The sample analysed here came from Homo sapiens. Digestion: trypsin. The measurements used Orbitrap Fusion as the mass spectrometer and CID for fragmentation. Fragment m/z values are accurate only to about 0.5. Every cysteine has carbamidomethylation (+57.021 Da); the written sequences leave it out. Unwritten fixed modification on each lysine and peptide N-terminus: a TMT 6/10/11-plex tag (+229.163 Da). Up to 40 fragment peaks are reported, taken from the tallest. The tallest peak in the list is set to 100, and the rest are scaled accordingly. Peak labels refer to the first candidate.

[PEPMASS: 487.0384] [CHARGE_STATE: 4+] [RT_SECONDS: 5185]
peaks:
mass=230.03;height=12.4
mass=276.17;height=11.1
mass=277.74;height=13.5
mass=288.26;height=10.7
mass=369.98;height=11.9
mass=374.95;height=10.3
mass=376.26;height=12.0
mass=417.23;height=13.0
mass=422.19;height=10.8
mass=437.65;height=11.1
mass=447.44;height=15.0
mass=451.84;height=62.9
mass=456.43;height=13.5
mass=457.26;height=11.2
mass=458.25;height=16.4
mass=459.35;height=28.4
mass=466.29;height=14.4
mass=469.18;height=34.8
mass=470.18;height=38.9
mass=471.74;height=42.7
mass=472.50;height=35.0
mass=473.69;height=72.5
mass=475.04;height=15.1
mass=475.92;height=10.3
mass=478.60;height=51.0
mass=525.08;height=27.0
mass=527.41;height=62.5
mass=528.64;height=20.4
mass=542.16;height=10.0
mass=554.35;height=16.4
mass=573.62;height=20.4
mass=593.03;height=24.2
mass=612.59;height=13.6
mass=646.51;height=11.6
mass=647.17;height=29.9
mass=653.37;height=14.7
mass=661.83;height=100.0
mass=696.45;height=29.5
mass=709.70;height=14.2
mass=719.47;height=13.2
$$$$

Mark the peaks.
mz,ion
661.83,y11^2
473.69,y12^3
527.41,b3
647.17,b10^2
696.45,b11^2
525.08,b8^2
573.62,b9^2
554.35,y4
653.37,y5
456.43,b2
417.23,y3
288.26,y2

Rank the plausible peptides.
LLAPPGRNPFVHELR (high, 99%)

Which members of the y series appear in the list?
y2, y3, y4, y5, y11 and y12.